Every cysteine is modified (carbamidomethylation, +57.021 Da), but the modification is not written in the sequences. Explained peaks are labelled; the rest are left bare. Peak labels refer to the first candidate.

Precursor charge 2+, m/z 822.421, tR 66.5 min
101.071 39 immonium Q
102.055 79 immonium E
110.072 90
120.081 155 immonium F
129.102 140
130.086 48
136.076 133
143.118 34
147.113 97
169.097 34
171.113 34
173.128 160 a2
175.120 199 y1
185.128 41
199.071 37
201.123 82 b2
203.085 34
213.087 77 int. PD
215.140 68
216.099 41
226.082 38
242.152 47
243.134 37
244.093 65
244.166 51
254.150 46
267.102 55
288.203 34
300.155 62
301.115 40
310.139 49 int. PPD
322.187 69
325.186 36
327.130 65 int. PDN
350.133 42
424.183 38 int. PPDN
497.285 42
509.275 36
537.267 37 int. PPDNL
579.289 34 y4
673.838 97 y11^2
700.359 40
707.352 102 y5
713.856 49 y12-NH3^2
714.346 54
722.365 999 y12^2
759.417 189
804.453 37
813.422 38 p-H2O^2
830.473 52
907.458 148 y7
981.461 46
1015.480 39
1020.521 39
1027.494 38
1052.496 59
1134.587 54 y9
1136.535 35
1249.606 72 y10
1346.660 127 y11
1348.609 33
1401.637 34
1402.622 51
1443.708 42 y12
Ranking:
- SIPPDNLSIQEFQR (prob. 90%)
Molecular formula: C72H114N20O24
Calculated mass: 1642.8315 Da
Intensity explained: 55%
Cleavages seen: 8 of 13
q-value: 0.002
Species: Homo sapiens
Precursor neutral mass: 1642.827 Da
Residues whose order the peaks leave open: S1-I2, N6-L7, S8-I9, E11-Q13

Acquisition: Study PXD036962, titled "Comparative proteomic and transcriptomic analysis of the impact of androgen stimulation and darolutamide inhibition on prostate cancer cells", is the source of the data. The specimen is from Homo sapiens. Androgen-sensitive VCaP prostate cancer cells were stimulated with the synthetic androgen R1881 and treated with the AR antagonist darolutamide, and profiled by label-free proteomics at two time points. The study compares protein responses with transcript responses to androgen stimulation and AR inhibition. The sample: strain: VCaP; material: prostate cancer cell line. Digest: trypsin. Fragment spectra were generated by HCD and measured on Q Exactive Plus.